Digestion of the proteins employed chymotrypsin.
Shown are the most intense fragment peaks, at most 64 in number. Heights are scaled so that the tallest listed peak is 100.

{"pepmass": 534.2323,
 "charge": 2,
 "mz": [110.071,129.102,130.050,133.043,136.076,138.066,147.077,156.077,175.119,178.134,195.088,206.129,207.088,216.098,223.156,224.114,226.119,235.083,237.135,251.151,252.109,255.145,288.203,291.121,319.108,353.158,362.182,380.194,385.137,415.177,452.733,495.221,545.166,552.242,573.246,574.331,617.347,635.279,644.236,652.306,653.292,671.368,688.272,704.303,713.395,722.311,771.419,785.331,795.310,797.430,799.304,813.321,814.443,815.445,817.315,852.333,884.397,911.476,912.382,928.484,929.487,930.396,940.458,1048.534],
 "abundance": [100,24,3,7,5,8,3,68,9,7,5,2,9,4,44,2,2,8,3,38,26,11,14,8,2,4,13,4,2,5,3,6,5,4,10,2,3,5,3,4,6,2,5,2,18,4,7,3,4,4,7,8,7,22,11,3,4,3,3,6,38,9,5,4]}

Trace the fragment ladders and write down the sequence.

Precursor m/z 534.2323, charge 2+, neutral mass 1066.450 Da.

y series | from C-terminus | start H2O + H+ (19.018):
y1 156.077: +137.059 = H
y2 255.145: +99.068 = V
y3 415.177: +160.032 = C(+57.02)
y5 573.246: +158.069 = a gap, perhaps A + S, or G + T
y6 688.272: +115.026 = D
y7 817.315: +129.043 = E
y8 930.396: +113.081 = L/I
Interval from the last y ion to the full peptide (MH+): 137.06 = H

b series (read from the N-terminus; start 1.007, a proton):
b2 251.151: +250.144 = a gap, perhaps H + L/I
b3 380.194: +129.043 = E
b4 495.221: +115.027 = D
b5 552.242: +57.021 = G
b6 653.292: +101.050 = T
b7 813.321: +160.029 = C(+57.02)
b8 912.382: +99.061 = V
Interval from the last b ion to the full peptide (MH+ less H2O): 137.06 = H

Spectrum assigned to HLEDGTC[Carbamidomethyl]VH (calc. 1066.450 Da). Caveat: nothing in these steps tells L from I.

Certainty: confident
Explained peaks:
* 110.071 = Imm-H
* 156.077 = y1
* 223.156 = a2
* 251.151 = b2
* 362.182 = b3-H2O
* 817.315 = y7
* 255.145 = y2
* 573.246 = y5
* 930.396 = y8
* 138.066 = y1-H2O
* 813.321 = b7
* 799.304 = y7-H2O
* 133.043 = Imm-C(cam)
* 653.292 = b6
* 495.221 = b4
* 415.177 = y3
* 688.272 = y6
* 635.279 = b6-H2O
* 552.242 = b5
* 884.397 = a8
* 380.194 = b3
* 795.310 = b7-H2O
* 912.382 = b8
* 237.135 = y2-H2O
* 785.331 = a7
* 319.108 = internal GTC[Carbamidomethyl]